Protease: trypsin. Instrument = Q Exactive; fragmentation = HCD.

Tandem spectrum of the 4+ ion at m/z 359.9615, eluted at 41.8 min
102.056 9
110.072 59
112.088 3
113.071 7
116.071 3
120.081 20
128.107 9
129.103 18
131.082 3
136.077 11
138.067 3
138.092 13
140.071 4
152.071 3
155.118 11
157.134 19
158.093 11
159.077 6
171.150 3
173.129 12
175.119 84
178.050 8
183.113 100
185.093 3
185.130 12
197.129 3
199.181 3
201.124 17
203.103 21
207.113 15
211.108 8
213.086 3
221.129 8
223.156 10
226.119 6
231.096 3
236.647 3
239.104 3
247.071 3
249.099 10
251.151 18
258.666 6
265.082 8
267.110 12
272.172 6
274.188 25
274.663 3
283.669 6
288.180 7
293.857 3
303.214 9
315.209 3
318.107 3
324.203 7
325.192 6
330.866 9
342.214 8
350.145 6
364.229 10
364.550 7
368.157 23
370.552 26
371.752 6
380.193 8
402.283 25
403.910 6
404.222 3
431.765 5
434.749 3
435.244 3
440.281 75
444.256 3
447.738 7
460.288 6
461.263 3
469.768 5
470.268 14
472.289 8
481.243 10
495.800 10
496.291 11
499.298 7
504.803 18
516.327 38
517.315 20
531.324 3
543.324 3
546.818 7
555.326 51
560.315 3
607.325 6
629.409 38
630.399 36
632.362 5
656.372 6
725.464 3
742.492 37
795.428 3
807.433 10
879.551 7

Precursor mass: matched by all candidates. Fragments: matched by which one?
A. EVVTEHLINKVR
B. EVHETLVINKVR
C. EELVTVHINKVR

Final answer: A, EVVTEHLINKVR.

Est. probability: 99%
Peaks accounted for: {"175.119": "y1 +R", "274.188": "y2 +V", "402.283": "y3 +K", "516.327": "y4 +N", "258.666": "y4(2+)", "629.409": "y5 +I", "315.209": "y5(2+)", "742.492": "y6 +L", "371.752": "y6(2+)", "879.551": "y7 +H", "440.281": "y7(2+)", "293.857": "y7(3+)", "504.803": "y8(2+) +E", "555.326": "y9(2+) +T", "370.552": "y9(3+)", "461.263": "b8(2+)", "158.093": "y1-NH3", "499.298": "y4-NH3", "725.464": "y6-NH3", "431.765": "y7-NH3(2+)", "495.800": "y8-H2O(2+)", "496.291": "y8-NH3(2+)", "546.818": "y9-NH3(2+)", "211.108": "b2-H2O", "102.056": "a1", "201.124": "a2", "203.103": "internal-TE-CO", "213.086": "internal-TE-H2O", "223.156": "internal-HL-CO", "231.096": "internal-TE", "249.099": "internal-EH-H2O", "251.151": "internal-HL", "267.110": "internal-EH", "342.214": "internal-NKV", "350.145": "internal-TEH-H2O", "368.157": "internal-TEH", "380.193": "internal-EHL", "481.243": "internal-TEHL", "110.072": "H immonium", "112.088": "R-NH3 immonium"}